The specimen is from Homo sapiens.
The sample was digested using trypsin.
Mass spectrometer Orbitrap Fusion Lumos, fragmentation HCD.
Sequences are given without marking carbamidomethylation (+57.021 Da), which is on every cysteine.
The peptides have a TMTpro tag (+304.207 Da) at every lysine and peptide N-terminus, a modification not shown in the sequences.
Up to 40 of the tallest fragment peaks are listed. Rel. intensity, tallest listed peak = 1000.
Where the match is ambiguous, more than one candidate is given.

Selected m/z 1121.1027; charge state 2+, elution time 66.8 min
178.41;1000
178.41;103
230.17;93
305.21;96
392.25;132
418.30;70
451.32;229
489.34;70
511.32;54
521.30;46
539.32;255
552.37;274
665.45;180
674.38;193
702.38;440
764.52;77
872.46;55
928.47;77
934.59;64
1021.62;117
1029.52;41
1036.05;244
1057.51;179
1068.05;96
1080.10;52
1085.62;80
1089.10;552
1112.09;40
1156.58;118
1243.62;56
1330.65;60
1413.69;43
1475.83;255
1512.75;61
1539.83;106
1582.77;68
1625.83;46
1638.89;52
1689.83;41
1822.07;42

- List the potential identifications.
  SFYPEEVSSM[+15.9949]VLTK
Chance of being right: 99%

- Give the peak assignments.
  {"1089.10": "precursor-CH4SO++", "702.38": "b3+", "552.37": "y2+", "539.32": "b2+", "1475.83": "y11-CH4SO+", "451.32": "y1+", "674.38": "a3+", "665.45": "y3+", "1057.51": "b6+", "392.25": "b1+", "1156.58": "b7+", "1021.62": "y7-CH4SO+", "1539.83": "y11+", "305.21": "tag ion", "1085.62": "y7+", "928.47": "b5+", "764.52": "y4+", "934.59": "y6-CH4SO+", "1512.75": "b11-CH4SO+", "1330.65": "b9+", "1243.62": "b8+", "511.32": "a2+", "1638.89": "y12-CH4SO+", "1625.83": "b12-CH4SO+", "521.30": "b2-H2O+", "1413.69": "b10-CH4SO+", "1689.83": "b12+", "1029.52": "a6+", "1112.09": "precursor-H2O++"}

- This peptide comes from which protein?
  Heat shock cognate 71 kDa protein (HSPA8, P11142), residues 113 to 126.

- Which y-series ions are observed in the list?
  y1, y2, y3, y4, y7 and y11.

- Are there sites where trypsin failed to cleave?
  Zero.

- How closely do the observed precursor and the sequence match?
  Referenced to the computed m/z of 1121.1021, the error is +0.6 ppm.